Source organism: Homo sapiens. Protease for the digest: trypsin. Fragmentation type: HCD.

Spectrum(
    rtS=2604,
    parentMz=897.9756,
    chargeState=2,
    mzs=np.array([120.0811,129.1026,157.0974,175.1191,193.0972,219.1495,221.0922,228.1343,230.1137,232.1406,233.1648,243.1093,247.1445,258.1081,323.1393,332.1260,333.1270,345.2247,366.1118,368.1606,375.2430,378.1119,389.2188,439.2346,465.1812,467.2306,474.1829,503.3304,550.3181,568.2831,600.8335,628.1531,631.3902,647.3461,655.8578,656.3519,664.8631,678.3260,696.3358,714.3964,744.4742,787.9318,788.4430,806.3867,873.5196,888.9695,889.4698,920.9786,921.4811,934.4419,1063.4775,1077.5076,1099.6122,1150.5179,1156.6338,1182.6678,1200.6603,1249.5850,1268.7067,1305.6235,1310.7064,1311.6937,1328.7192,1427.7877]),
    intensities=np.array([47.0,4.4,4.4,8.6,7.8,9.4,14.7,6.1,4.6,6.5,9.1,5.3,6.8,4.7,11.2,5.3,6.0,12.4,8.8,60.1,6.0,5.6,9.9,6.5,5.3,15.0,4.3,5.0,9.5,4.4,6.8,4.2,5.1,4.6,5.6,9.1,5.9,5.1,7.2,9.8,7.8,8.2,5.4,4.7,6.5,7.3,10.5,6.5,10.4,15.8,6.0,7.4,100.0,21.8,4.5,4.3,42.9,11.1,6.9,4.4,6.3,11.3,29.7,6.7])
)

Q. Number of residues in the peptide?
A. Peptide length = 15 residues.

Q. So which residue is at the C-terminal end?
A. The residue is arginine (R).

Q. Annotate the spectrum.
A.
* 175.1191 = y(1) +R
* 503.3304 = y(4) +KSL
* 631.3902 = y(5) +Q
* 744.4742 = y(6) +L
* 873.5196 = y(7) +E
* 1099.6122 = y(9) +PE
* 1200.6603 = y(10) +T
* 600.8335 = y(10)(2+)
* 1328.7192 = y(11) +Q
* 664.8631 = y(11)(2+)
* 1427.7877 = y(12) +V
* 714.3964 = y(12)(2+)
* 787.9318 = y(13)(2+) +F
* 221.0922 = b(2) +GY
* 368.1606 = b(3) +F
* 467.2306 = b(4) +V
* 696.3358 = b(6) +QT
* 1310.7064 = y(11)-H2O
* 1311.6937 = y(11)-NH3
* 655.8578 = y(11)-H2O(2+)
* 656.3519 = y(11)-NH3(2+)
* 678.3260 = b(6)-H2O
* 193.0972 = a(2)
* 439.2346 = a(4)
* 888.9695 = prec-H2O(2+)
* 219.1495 = int. FV-CO
* 228.1343 = int. VQ
* 230.1137 = int. QT
* 247.1445 = int. FV
* 120.0811 = Imm-F
* 889.4698 = prec-H2O(2+) M+1

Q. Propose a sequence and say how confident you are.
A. GYFVQTPEELQKSLR 0.99

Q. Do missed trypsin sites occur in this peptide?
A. Yes, 1: after K12.

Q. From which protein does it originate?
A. 2-hydroxyacyl-CoA lyase 1 (HACL1, Q9UJ83), residues 529 to 543.

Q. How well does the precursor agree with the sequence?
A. With a calculated m/z of 897.9729, the error comes to +3.0 ppm.